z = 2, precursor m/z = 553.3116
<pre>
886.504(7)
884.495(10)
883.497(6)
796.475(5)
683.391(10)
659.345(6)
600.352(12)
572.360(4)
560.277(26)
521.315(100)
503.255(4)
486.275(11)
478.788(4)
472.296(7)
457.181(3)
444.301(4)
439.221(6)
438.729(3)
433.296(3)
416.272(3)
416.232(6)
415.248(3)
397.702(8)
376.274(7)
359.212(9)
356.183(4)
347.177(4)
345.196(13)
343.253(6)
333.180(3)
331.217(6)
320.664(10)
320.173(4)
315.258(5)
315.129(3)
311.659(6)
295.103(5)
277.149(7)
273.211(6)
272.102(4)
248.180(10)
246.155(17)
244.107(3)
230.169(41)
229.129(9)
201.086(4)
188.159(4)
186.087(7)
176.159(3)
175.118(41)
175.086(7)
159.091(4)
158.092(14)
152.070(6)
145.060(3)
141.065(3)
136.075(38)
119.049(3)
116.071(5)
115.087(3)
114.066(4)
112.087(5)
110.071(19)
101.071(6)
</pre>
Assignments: 175.118 = y1 | 246.155 = y2 | 359.212 = b1 | 472.296 = b2 | 600.352 = b3 | 158.092 = y1-17 | 229.129 = y2-17 | 683.391 = b4-64 | 796.475 = b5-64 | 331.217 = a1 | 444.301 = a2 | 572.360 = a3 | 521.315 = prec-64^2 | 101.071 = imm(Q) | 112.087 = imm(R-17) | 230.169 = cleaved tag
Peptide call: (+229.16)-EIQM(+15.99)LAR [confident, 98%]
Chemical formula: C44[13C]4H85N12[15N]O14S
Theoretical neutral mass: 1104.6164 Da
Precursor error: -7.0 ppm
Bond coverage: 5 of 6
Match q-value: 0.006
Measured neutral mass: 1104.609 Da

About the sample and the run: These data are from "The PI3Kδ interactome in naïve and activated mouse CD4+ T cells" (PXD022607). Organism of origin: Mus musculus. Recorded for this sample: material: CD4+ T cell blasts; extract: streptavidin affinity purification; mixed: p110δ-AviTag vs control pull-down, unstimulated vs TCR-stimulated. Digestion protease: trypsin. Peptides were fragmented with HCD and the spectra were recorded on Q Exactive Plus.